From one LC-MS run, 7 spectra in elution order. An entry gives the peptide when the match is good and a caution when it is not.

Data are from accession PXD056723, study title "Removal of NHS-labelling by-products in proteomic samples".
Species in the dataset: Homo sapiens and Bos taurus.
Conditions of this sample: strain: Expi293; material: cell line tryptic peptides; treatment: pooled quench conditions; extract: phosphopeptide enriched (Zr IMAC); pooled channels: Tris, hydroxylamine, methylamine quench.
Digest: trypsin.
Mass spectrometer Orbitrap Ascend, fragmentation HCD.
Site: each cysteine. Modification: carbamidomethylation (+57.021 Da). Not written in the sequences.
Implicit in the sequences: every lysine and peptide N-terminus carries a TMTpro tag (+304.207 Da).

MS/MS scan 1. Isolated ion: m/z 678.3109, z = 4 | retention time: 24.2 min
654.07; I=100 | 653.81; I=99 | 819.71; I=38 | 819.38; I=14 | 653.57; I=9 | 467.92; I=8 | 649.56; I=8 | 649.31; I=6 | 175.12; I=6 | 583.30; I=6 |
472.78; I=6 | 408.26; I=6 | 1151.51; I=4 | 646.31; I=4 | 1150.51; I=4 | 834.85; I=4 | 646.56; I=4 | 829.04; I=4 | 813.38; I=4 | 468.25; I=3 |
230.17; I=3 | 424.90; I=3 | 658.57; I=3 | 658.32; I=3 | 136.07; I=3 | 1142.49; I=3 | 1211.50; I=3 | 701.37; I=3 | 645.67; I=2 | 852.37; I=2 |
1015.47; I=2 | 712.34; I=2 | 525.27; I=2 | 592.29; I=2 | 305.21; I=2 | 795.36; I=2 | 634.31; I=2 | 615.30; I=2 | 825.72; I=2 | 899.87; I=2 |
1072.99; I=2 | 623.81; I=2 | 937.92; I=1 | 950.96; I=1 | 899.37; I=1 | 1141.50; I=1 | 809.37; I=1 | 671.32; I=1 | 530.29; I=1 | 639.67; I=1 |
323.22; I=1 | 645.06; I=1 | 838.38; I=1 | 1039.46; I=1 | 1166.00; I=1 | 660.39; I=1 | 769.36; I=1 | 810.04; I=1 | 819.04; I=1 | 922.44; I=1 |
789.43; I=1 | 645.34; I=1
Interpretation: YDEGS(+79.97)GGSGDEGRDEAHKR
Reliability: low
Alternative assignments: YDEGSGGS(+79.97)GDEGRDEAHKR [low]
Explained peaks (best match):
136.07,imm. Y
175.12,y1
305.21,tag ion
408.26,y4(2+)
424.90,y8(3+)
467.92,y9(3+)
472.78,y5(2+)
525.27,y11(3+)
530.29,y6(2+)
583.30,b2
592.29,y14(3+)
653.81,precursor-98(4+)
654.07,precursor-98(4+)+i
701.37,y9(2+)
712.34,b3
769.36,b4
834.85,b14-98(2+)
838.38,b5-98
899.37,b15-98(2+)
899.87,b15-98(2+)+i
922.44,y15-98(2+)
950.96,y16-98(2+)
1015.47,y17-98(2+)
1039.46,b8-98
1072.99,y18-98(2+)
1211.50,b10-98

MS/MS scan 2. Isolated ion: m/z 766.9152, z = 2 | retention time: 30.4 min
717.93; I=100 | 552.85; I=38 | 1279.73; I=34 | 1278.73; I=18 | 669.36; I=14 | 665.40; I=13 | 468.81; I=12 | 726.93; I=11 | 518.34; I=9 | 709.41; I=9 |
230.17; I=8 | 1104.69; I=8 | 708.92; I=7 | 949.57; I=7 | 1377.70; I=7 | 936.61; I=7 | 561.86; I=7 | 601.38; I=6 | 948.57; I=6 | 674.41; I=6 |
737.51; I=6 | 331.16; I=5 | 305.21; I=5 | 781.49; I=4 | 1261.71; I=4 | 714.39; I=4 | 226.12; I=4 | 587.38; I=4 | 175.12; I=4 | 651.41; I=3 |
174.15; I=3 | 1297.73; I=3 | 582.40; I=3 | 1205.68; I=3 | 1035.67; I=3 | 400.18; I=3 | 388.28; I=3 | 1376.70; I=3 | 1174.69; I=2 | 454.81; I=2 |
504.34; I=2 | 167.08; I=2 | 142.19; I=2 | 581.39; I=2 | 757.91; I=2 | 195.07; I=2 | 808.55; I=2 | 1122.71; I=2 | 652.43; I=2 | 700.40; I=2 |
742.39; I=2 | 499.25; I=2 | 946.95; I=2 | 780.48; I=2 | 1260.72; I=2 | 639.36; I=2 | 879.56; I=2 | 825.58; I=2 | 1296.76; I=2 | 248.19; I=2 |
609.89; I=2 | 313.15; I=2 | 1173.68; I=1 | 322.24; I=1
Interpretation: KAQVS(+79.97)PQS
Reliability: very high
Alternative assignments: n/a
Explained peaks:
226.12,internal-PQ
305.21,tag ion
313.15,y3-18
331.16,y3
400.18,y4-98
499.25,y5-98
518.34,b4(2+)
552.85,b5-98(2+)
601.38,b6-98(2+)
665.40,b7-98(2+)
714.39,b7(2+)
717.93,precursor-98(2+)
737.51,b1
757.91,precursor-18(2+)
808.55,b2
936.61,b3
1035.67,b4
1104.69,b5-98

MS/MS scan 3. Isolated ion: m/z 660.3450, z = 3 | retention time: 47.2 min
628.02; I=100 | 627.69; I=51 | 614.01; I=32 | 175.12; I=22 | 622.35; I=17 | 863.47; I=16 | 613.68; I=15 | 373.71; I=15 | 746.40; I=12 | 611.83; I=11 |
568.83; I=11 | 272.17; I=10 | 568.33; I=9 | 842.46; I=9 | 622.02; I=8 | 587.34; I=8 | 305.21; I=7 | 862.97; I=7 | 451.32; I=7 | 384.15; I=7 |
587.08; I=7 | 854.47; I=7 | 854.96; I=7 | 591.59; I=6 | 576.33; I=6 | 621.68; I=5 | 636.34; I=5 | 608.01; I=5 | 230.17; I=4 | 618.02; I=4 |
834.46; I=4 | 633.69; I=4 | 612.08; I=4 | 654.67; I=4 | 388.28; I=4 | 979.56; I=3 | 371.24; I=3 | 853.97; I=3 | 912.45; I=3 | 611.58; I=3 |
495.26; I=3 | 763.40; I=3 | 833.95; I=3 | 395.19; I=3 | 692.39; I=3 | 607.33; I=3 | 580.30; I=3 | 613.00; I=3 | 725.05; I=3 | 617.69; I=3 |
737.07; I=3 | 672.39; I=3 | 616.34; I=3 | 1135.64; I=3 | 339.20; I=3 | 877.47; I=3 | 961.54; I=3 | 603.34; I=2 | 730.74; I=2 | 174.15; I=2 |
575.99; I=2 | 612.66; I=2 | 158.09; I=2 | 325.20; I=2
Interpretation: RSES(+79.97)PPAELPSLRR
Reliability: high
Alternative assignments: n/a
Explained peaks:
158.09,y1-17
175.12,y1
305.21,tag ion
339.20,b3(2+)
371.24,y6(2+)
373.71,b4-98(2+)
395.19,internal-PPAE
568.33,y10(2+)
568.83,y10(2+)+i
627.69,precursor-98(3+)
628.02,precursor-98(3+)+i
654.67,precursor-17(3+)
746.40,b4-98
853.97,b13-98(2+)
854.47,b13-98(2+)+i
1135.64,y10

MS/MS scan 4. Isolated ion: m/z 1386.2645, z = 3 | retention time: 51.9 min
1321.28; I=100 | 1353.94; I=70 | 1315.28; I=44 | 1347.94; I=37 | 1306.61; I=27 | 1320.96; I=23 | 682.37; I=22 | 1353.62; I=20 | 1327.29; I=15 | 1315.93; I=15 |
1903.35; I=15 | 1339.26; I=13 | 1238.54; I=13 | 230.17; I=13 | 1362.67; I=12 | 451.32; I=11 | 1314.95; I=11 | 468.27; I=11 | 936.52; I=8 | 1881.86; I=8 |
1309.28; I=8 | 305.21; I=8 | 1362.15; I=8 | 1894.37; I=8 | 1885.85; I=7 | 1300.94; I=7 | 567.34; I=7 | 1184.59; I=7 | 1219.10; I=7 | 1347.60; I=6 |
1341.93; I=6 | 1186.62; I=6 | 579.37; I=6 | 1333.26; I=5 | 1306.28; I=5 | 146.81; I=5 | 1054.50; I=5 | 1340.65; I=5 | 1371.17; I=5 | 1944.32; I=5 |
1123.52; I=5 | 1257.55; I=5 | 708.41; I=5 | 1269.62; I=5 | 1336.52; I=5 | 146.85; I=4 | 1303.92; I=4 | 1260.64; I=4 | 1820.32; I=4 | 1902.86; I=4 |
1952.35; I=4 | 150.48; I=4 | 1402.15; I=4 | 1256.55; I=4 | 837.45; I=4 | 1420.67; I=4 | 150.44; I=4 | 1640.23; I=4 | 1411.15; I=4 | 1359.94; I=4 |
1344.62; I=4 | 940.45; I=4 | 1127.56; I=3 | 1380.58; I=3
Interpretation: YVDEENS(+79.97)DGETSNHRLQETS(+79.97)SQSYVEEQK
Reliability: very low
Alternative assignments: YVDEENS(+79.97)DGETS(+79.97)NHRLQETSSQSYVEEQK [very low]; YVDEENS(+79.97)DGETSNHRLQETSS(+79.97)QSYVEEQK [very low]; YVDEENS(+79.97)DGETSNHRLQET(+79.97)SSQSYVEEQK [very low]
Explained peaks (best match):
305.21,tag ion
451.32,y1
468.27,b1
567.34,b2
579.37,y2
682.37,b3
708.41,y3
837.45,y4
936.52,y5
940.45,b5
1054.50,b6
1123.52,b7-98
1186.62,y7
1238.54,b8-98
1336.52,b8
1353.62,precursor-98(3+)
1353.94,precursor-98(3+)+i
1362.15,y21-98(2+)
1380.58,precursor-17(3+)
1402.15,y21-18(2+)
1411.15,y21(2+)

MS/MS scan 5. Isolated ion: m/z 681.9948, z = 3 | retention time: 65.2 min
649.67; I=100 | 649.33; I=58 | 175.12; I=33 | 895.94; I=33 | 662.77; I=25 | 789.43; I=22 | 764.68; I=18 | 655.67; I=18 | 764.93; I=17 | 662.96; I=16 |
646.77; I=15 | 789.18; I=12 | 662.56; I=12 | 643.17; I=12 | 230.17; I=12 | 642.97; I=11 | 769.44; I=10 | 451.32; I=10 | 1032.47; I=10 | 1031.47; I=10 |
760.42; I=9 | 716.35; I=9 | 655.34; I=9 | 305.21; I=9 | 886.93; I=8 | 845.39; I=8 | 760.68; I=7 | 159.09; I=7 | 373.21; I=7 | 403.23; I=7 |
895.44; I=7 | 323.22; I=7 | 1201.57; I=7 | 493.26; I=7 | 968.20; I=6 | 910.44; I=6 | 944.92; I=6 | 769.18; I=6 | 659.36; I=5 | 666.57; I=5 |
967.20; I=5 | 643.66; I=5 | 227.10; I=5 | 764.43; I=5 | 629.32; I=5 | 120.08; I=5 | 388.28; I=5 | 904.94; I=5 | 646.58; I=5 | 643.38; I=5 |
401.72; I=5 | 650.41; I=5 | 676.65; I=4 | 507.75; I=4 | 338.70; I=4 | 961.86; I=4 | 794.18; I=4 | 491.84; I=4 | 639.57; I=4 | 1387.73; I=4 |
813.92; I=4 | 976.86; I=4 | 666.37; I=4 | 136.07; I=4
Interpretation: TRNS(+79.97)GIWESPELDR
Reliability: high
Alternative assignments: n/a
Explained peaks:
159.09,imm. W
175.12,y1
305.21,tag ion
338.70,b3(2+)
373.21,b4-98(2+)
401.72,b5-98(2+)
403.23,y3
629.32,y5
649.33,precursor-98(3+)
649.67,precursor-98(3+)+i
716.35,y6
845.39,y7
1031.47,y8
1032.47,y8+i
1201.57,y10

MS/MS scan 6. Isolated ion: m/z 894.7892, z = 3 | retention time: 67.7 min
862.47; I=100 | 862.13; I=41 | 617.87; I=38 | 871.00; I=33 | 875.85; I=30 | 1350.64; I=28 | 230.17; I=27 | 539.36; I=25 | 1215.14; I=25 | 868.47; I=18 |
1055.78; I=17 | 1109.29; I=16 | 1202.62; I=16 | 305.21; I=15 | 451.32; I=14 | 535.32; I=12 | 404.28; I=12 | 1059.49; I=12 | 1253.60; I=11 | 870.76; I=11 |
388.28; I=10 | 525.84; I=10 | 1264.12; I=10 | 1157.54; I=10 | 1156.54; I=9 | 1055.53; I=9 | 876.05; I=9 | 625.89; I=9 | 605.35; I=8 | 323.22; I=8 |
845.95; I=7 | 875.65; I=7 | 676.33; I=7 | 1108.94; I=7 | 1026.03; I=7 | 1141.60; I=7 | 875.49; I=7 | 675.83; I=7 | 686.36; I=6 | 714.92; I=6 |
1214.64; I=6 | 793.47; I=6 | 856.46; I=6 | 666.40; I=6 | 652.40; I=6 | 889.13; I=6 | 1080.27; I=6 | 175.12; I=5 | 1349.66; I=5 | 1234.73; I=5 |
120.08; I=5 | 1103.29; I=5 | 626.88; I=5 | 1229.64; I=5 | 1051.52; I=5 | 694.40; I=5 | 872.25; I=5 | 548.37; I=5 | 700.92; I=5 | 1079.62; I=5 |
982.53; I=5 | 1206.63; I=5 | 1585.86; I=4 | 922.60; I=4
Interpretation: VMPTKS(+79.97)PPPPGGGNLGMNSR
Reliability: high
Alternative assignments: n/a
Explained peaks:
175.12,y1
305.21,tag ion
404.28,b1
535.32,b2
617.87,b6-98(2+)
666.40,b7-98(2+)
675.83,y14(2+)
676.33,y14(2+)+i
714.92,b8-98(2+)
862.13,precursor-98(3+)
862.47,precursor-98(3+)+i
889.13,precursor-17(3+)
1059.49,y11
1156.54,y12
1157.54,y12+i
1234.73,b6-98
1253.60,y13
1350.64,y14

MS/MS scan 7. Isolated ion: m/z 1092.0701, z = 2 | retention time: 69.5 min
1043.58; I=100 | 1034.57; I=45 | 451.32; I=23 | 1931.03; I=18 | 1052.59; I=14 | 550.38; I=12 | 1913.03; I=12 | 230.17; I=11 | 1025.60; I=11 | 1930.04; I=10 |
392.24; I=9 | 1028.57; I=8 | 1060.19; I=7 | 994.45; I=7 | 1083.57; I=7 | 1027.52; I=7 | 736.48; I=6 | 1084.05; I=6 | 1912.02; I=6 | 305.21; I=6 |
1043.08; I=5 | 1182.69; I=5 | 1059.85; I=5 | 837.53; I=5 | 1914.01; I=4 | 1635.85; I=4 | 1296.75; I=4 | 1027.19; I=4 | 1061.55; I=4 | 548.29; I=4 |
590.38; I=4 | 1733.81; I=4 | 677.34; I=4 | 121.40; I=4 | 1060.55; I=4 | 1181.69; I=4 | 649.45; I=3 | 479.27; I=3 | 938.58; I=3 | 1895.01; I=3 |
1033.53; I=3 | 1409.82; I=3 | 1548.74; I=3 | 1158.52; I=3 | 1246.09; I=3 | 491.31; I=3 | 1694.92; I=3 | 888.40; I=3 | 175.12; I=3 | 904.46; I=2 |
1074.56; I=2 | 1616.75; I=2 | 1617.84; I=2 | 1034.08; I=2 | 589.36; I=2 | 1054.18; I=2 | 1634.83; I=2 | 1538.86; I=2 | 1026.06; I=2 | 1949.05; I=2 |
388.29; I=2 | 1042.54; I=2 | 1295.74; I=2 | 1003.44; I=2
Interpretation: SSS(+79.97)ELNGVSTTSVVK
Reliability: very high
Alternative assignments: n/a
Explained peaks:
305.21,tag ion
392.24,b1
451.32,y1
479.27,b2
548.29,b3-98
550.38,y2
649.45,y3
677.34,b4-98
736.48,y4
837.53,y5
888.40,b5
904.46,b6-98
938.58,y6
1025.60,y7
1043.08,precursor-98(2+)
1060.55,b8-98
1061.55,b8-98+i
1158.52,b8
1181.69,y9
1182.69,y9+i
1295.74,y10
1634.83,b14-98
1635.85,b14-98+i